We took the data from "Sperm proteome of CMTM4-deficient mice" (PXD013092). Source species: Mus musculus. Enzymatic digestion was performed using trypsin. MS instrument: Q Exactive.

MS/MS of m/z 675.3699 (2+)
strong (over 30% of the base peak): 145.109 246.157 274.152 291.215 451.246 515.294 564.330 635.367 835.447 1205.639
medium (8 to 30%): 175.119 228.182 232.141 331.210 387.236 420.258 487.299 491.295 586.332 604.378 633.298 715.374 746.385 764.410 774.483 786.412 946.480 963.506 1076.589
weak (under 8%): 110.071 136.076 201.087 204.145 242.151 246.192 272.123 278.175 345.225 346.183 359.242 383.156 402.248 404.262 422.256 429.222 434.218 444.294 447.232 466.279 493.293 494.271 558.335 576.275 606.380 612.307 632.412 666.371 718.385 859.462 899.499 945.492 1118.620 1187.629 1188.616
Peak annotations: y1 at 291.215, y2 at 451.246, y3 at 564.330, y4 at 635.367, y5 at 764.410, y6 at 835.447, y7 at 963.506, y8 at 1076.589, b1 at 274.152, b2 at 387.236, b3 at 515.294, b4 at 586.332, b5 at 715.374, b6 at 786.412, b7 at 899.499, y2-NH3 at 434.218, y7-H2O at 945.492, y7-NH3 at 946.480, a1 at 246.157, a2 at 359.242, a3 at 487.299, a4 at 558.335, precursor-H2O²⁺ at 666.371, AE internal at 201.087, LQ internal at 242.151, AEA internal at 272.123, tag ion at 145.109
Putative IDs:
- [+144.1021]-ELQAEALC[+57.0215]K[+144.1021] (confidence 0.99)
Precursor mass error: -0.9 ppm
Share of listed intensity explained: 68%
Bonds covered: 8 of 8
Species: Mus musculus
Neutral mass: 1348.725 Da
Stretches of unproven order: none